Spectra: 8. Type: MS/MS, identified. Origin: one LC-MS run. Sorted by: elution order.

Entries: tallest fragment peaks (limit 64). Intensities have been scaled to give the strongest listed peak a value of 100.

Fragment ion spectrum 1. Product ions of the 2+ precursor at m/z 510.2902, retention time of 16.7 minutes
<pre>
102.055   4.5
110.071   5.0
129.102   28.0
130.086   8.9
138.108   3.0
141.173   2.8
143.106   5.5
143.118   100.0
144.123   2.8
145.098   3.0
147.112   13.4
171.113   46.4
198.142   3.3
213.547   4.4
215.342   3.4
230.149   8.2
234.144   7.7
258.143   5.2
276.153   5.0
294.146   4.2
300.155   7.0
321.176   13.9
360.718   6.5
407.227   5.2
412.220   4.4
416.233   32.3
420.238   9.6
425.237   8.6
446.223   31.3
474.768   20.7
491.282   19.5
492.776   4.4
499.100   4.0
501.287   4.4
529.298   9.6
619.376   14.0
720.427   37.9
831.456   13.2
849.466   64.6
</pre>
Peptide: AVETKAVSSK
Certainty: high, 99%
PTMs: none
Interpreted peaks: 147.11 -> y1; 234.14 -> y2; 321.18 -> y3; 491.28 -> y5; 619.38 -> y6; 720.43 -> y7; 360.72 -> y7²⁺; 849.47 -> y8; 425.24 -> y8²⁺; 474.77 -> y9²⁺; 171.11 -> b2; 300.16 -> b3; 529.30 -> b5; 129.10 -> y1-H2O; 130.09 -> y1-NH3; 831.46 -> y8-H2O; 416.23 -> y8-H2O²⁺; 143.12 -> a2; 501.29 -> p-H2O²⁺; 230.15 -> int. TK; 258.14 -> int. AVS; 102.06 -> imm E

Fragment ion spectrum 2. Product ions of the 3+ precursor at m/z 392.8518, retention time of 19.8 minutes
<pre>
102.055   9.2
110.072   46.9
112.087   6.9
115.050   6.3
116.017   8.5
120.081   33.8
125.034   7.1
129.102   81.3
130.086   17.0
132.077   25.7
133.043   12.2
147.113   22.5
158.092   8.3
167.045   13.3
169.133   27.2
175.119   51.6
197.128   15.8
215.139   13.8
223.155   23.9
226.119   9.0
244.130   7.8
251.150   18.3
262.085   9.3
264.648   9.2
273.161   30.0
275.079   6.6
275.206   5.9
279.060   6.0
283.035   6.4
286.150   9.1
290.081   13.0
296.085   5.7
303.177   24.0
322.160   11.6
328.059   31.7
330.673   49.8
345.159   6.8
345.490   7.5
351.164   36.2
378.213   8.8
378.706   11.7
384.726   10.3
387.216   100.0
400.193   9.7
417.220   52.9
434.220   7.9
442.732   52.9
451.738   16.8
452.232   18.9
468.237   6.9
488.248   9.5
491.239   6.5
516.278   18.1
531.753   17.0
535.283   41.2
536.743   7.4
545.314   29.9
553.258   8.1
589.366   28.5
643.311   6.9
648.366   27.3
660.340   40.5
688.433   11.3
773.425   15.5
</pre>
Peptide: NC[Carbamidomethyl]ELDKNQR
Certainty: high, 99%
PTMs: carbamidomethylation on C2
Interpreted peaks: 175.12 -> y1; 303.18 -> y2; 417.22 -> y3; 545.31 -> y4; 273.16 -> y4²⁺; 660.34 -> y5; 330.67 -> y5²⁺; 773.43 -> y6; 387.22 -> y6²⁺; 451.74 -> y7²⁺; 531.75 -> y8²⁺; 275.08 -> b2; 158.09 -> y1-NH3; 286.15 -> y2-NH3; 400.19 -> y3-NH3; 264.65 -> y4-NH3²⁺; 643.31 -> y5-NH3; 322.16 -> y5-NH3²⁺; 378.21 -> y6-H2O²⁺; 378.71 -> y6-NH3²⁺; 442.73 -> y7-H2O²⁺; 244.13 -> int. DK; 262.09 -> int. C[Carbamidomethyl]E-CO; 290.08 -> int. C[Carbamidomethyl]E; 102.06 -> imm E; 112.09 -> imm R-NH3; 133.04 -> imm C(cam)

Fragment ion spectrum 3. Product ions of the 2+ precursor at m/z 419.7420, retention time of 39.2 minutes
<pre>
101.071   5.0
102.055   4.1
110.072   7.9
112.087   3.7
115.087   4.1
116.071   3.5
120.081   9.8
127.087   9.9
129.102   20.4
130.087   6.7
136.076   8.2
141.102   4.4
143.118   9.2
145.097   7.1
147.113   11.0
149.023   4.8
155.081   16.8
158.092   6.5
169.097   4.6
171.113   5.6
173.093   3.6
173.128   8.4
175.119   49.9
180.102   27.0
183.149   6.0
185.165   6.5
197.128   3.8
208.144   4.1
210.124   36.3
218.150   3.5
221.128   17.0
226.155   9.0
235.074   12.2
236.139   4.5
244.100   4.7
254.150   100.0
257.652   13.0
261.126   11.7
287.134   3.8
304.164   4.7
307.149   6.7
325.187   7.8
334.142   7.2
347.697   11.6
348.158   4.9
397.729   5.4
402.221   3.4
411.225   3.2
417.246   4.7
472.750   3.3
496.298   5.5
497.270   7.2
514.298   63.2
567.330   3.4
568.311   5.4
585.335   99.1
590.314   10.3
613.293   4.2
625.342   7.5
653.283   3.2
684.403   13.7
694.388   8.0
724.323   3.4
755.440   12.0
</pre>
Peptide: GPGLPLER
Certainty: high, 99%
PTMs: none; Source protein: BLOC-2 complex member HPS6 (Hps6, Q8BLY7); Position in protein: 62-69; Species: Mus musculus
Interpreted peaks: 175.12 -> y1; 304.16 -> y2; 417.25 -> y3; 514.30 -> y4; 257.65 -> y4²⁺; 684.40 -> y6; 155.08 -> b2; 325.19 -> b4; 158.09 -> y1-NH3; 287.13 -> y2-NH3; 497.27 -> y4-NH3; 127.09 -> a2; 411.23 -> p-NH3²⁺; 102.06 -> imm E; 112.09 -> imm R-NH3

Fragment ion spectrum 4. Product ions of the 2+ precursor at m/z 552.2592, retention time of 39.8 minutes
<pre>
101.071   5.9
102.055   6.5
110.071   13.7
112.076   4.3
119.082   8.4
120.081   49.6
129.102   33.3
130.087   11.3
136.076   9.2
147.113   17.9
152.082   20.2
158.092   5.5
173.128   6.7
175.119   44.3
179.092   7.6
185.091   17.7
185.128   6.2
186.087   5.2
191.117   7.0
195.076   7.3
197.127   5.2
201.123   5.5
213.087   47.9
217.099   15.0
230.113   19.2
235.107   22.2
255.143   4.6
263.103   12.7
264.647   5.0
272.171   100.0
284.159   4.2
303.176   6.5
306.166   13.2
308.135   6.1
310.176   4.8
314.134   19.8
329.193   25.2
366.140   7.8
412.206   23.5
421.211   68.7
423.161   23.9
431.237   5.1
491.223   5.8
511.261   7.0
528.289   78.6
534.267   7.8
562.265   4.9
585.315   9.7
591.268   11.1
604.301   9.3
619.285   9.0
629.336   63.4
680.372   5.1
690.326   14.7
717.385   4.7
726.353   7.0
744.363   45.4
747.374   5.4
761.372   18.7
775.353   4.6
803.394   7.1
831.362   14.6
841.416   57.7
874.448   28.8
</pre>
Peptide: FDPDTPQQR
Certainty: high, 99%
PTMs: none; Source protein: Cytochrome P450, family 4, subfamily f, polypeptide 39 (Cyp4f39, Q8BGU0); Position in protein: 453-461; Species: Mus musculus
Interpreted peaks: 175.12 -> y1; 303.18 -> y2; 431.24 -> y3; 528.29 -> y4; 264.65 -> y4²⁺; 629.34 -> y5; 744.36 -> y6; 841.42 -> y7; 421.21 -> y7²⁺; 263.10 -> b2; 158.09 -> y1-NH3; 511.26 -> y4-NH3; 306.17 -> y5-H2O²⁺; 726.35 -> y6-H2O; 412.21 -> y7-H2O²⁺; 235.11 -> a2; 185.09 -> int. DP-CO; 213.09 -> int. DP; 314.13 -> int. PDT; 101.07 -> imm Q; 120.08 -> imm F

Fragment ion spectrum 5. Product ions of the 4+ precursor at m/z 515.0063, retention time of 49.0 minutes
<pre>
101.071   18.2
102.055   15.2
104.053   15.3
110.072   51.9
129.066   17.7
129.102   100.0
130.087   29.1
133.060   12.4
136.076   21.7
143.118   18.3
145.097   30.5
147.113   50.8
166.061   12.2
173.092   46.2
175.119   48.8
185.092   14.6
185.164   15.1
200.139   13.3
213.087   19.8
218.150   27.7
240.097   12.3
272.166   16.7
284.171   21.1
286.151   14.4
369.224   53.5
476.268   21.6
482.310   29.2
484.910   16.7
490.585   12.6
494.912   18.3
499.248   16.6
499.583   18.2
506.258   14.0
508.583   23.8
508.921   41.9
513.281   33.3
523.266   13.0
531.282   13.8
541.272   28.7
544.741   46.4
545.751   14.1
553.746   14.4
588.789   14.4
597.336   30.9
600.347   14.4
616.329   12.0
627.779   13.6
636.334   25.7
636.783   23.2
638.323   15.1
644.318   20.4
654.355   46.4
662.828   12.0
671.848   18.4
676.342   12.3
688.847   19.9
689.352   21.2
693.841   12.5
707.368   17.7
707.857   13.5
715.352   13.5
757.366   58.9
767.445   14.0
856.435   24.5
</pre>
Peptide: EQGHKGQEPDPSLLEQHK
Certainty: fairly high, 90%
PTMs: none; Source protein: Pre-B-cell leukemia transcription factor-interacting protein 1 (Pbxip1, Q3TVI8); Position in protein: 368-385; Species: Mus musculus
Interpreted peaks: 147.11 -> y1; 284.17 -> y2; 541.27 -> y4; 654.36 -> y5; 767.45 -> y6; 476.27 -> y8²⁺; 553.75 -> b10²⁺; 506.26 -> b14³⁺; 129.10 -> y1-H2O; 130.09 -> y1-NH3; 523.27 -> y4-H2O; 638.32 -> y11-NH3²⁺; 240.10 -> b2-H2O; 544.74 -> b10-H2O²⁺; 636.78 -> b12-H2O²⁺; 102.06 -> a1; 101.07 -> imm Q; 110.07 -> imm H

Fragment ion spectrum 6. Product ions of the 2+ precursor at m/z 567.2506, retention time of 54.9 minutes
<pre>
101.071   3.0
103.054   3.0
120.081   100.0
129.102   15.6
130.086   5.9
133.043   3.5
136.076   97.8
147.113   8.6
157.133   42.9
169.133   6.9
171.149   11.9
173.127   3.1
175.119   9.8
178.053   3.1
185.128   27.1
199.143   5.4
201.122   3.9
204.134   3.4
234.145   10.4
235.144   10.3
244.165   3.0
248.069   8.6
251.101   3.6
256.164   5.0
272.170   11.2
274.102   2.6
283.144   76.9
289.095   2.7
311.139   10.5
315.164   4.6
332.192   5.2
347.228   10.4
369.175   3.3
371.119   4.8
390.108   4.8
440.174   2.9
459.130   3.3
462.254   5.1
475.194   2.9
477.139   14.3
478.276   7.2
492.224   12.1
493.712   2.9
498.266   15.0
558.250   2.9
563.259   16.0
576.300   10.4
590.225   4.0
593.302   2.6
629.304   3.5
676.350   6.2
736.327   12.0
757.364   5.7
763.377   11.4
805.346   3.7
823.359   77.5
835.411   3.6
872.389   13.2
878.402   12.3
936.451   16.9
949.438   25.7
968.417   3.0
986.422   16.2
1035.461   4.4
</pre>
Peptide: FYSC[Carbamidomethyl]NDLSK
Certainty: high, 99%
PTMs: carbamidomethylation on C4; Source protein: Voltage-dependent L-type calcium channel subunit alpha-1S (Cacna1s, Q02789); Position in protein: 954-962; Species: Mus musculus
Interpreted peaks: 147.11 -> y1; 234.15 -> y2; 347.23 -> y3; 462.25 -> y4; 576.30 -> y5; 736.33 -> y6; 823.36 -> y7; 986.42 -> y8; 493.71 -> y8²⁺; 311.14 -> b2; 129.10 -> y1-H2O; 130.09 -> y1-NH3; 805.35 -> y7-H2O; 968.42 -> y8-H2O; 283.14 -> a2; 173.13 -> int. LS-CO; 201.12 -> int. LS; 248.07 -> int. SC[Carbamidomethyl]; 251.10 -> int. YS; 390.11 -> int. C[Carbamidomethyl]ND; 477.14 -> int. SC[Carbamidomethyl]ND; 120.08 -> imm F; 133.04 -> imm C(cam); 136.08 -> imm Y

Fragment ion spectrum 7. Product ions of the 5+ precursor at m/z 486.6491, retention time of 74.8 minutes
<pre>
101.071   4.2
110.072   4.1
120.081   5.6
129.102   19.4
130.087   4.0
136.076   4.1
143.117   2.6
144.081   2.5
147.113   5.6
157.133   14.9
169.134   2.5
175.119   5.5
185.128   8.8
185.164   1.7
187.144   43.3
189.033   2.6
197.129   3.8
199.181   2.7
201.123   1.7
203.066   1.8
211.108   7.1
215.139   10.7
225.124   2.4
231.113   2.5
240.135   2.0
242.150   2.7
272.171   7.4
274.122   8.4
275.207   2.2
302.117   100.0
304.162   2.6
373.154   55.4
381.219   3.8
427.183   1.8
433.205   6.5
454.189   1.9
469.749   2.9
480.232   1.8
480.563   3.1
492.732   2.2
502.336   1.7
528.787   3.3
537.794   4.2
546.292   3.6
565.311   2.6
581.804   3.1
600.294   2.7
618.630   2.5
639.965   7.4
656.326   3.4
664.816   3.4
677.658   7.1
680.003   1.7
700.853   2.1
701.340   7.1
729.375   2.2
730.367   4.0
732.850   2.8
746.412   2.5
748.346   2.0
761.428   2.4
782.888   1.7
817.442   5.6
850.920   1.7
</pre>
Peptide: TLLALGC[Carbamidomethyl]HVGM[Oxidation]ADEKAEDNLKK
Certainty: high, 99%
PTMs: carbamidomethylation on C7 and oxidation on M11; Source protein: Ryanodine receptor 1 (Ryr1, E9PZQ0); Position in protein: 932-953; Species: Mus musculus
Interpreted peaks: 147.11 -> y1; 275.21 -> y2; 502.34 -> y4; 746.41 -> y6; 817.44 -> y7; 537.79 -> y9²⁺; 732.85 -> y13²⁺; 850.92 -> y15²⁺; 639.97 -> y17³⁺; 677.66 -> y18³⁺; 701.34 -> y19³⁺; 215.14 -> b2; 129.10 -> y1-H2O; 130.09 -> y1-NH3; 729.38 -> y6-NH3; 528.79 -> y9-H2O²⁺; 700.85 -> y13-CH4SO²⁺; 197.13 -> b2-H2O; 187.14 -> a2; 242.15 -> int. ALG; 454.19 -> int. GC[Carbamidomethyl]HV; 110.07 -> imm H

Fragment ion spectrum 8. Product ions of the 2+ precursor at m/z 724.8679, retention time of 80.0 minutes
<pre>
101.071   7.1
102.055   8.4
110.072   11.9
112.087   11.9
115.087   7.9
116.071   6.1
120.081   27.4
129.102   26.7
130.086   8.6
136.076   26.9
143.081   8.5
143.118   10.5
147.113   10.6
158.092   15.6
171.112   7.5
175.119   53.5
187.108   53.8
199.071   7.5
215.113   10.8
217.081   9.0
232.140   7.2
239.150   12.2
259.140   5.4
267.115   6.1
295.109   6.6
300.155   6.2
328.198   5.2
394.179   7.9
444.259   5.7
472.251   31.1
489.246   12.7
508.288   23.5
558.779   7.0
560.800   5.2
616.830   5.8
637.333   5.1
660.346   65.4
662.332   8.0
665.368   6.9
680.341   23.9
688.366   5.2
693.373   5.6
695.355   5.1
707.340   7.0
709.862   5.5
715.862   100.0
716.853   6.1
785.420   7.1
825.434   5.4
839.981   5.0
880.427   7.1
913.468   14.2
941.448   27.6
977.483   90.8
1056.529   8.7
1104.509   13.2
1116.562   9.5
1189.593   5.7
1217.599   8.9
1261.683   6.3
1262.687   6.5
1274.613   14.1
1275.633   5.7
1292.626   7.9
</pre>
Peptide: ESVRPGWEYLGR
Certainty: high, 99%
PTMs: none; Source protein: Protein-cysteine N-palmitoyltransferase HHAT-like protein (Hhatl, Q9D1G3); Position in protein: 45-56; Species: Mus musculus
Interpreted peaks: 175.12 -> y1; 232.14 -> y2; 508.29 -> y4; 637.33 -> y5; 880.43 -> y7; 977.48 -> y8; 489.25 -> y8²⁺; 616.83 -> y10²⁺; 660.35 -> y11²⁺; 217.08 -> b2; 472.25 -> b4; 941.45 -> b8; 1104.51 -> b9; 1217.60 -> b10; 1274.61 -> b11; 158.09 -> y1-NH3; 215.11 -> y2-NH3; 328.20 -> y3-NH3; 1116.56 -> y9-NH3; 558.78 -> y9-NH3²⁺; 199.07 -> b2-H2O; 102.06 -> a1; 444.26 -> a4; 1189.59 -> a10; 715.86 -> p-H2O²⁺; 143.12 -> int. LG-CO; 171.11 -> int. LG; 187.11 -> int. SV; 112.09 -> imm R-NH3; 136.08 -> imm Y

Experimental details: Sample: Mus musculus. Proteins were proteolysed with trypsin.